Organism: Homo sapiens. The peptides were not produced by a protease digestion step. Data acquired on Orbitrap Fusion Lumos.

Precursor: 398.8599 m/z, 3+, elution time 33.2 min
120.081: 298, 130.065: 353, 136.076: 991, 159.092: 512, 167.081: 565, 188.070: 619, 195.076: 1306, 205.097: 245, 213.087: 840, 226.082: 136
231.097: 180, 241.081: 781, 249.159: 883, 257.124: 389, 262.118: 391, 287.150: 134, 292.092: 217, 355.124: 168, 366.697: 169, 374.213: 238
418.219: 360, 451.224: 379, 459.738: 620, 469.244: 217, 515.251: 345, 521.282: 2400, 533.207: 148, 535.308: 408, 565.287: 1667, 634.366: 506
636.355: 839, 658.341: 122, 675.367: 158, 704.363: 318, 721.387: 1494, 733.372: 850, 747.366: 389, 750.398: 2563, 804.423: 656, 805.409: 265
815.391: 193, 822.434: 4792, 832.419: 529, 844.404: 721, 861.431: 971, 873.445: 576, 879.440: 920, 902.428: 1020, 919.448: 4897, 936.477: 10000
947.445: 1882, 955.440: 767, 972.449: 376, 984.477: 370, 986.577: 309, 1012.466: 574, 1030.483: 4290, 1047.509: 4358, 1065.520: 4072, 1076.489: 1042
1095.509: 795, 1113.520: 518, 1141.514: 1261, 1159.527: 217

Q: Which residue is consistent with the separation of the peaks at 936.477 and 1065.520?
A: The observed gap, 129.043, agrees with the residue mass of glutamate (E), 129.043.

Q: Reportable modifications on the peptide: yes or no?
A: None to report.

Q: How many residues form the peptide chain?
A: It contains 9 residues.

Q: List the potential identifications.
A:
1. EENTRFRGW	99%

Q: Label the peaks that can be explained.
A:
* 120.081 = imm(F)
* 159.092 = imm(W)
* 205.097 = y1
* 231.097 = a2
* 241.081 = b2-H2O
* 262.118 = y2
* 355.124 = b3-H2O
* 418.219 = y3
* 459.738 = y7-H2O++
* 565.287 = y4
* 704.363 = y5-NH3
* 721.387 = y5
* 804.423 = y6-H2O
* 805.409 = y6-NH3
* 822.434 = y6
* 919.448 = y7-NH3
* 936.477 = y7
* 1047.509 = y8-H2O
* 1065.520 = y8

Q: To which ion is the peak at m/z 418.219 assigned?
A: The peak at m/z 418.219 is assigned to y3, which represents the last 3 residues (RGW), charge 1+.